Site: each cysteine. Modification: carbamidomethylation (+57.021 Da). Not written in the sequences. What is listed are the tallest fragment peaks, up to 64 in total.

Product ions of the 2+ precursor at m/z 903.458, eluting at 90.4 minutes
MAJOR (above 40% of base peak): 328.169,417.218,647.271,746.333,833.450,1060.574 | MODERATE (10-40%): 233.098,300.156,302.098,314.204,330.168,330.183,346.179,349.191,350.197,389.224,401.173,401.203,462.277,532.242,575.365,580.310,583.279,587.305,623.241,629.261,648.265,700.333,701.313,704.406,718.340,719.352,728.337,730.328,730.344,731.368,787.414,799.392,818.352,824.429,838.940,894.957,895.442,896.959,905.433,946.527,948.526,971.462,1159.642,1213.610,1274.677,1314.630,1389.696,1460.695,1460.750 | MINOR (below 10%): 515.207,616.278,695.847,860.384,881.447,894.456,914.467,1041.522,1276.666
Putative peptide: MTLADDVNLEELIMAK, 0.99
Elemental formula: C77H132N18O27S2
Calculated monoisotopic mass: 1804.8951 Da
Share of listed intensity explained: 67%
Backbone bonds with an ion: 12 of 15
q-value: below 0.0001
Measured neutral mass: 1804.901 Da
Assignments: 233.098 is b2, 300.156 is internal LAD, 302.098 is internal ADD, 328.169 is b3-H2O, 346.179 is b3, 349.191 is y3, 389.224 is a4, 401.203 is internal TLAD, 417.218 is b4, 462.277 is y4, 532.242 is b5, 575.365 is y5, 629.261 is b6-H2O, 647.271 is b6, 704.406 is y6, 728.337 is b7-H2O, 746.333 is b7, 787.414 is y14++, 833.450 is y7, 860.384 is b8, 894.456 is precursor-H2O++, 894.957 is precursor-NH3++, 946.527 is y8, 1060.574 is y9, 1159.642 is y10, 1274.677 is y11, 1389.696 is y12, 1460.750 is y13

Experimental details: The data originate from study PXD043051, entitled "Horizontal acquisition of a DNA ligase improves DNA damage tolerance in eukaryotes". The sample is from Adineta vaga. The sample: material: whole animal soluble protein extract. Proteins were subjected to digestion with trypsin. Data acquired on timsTOF Pro.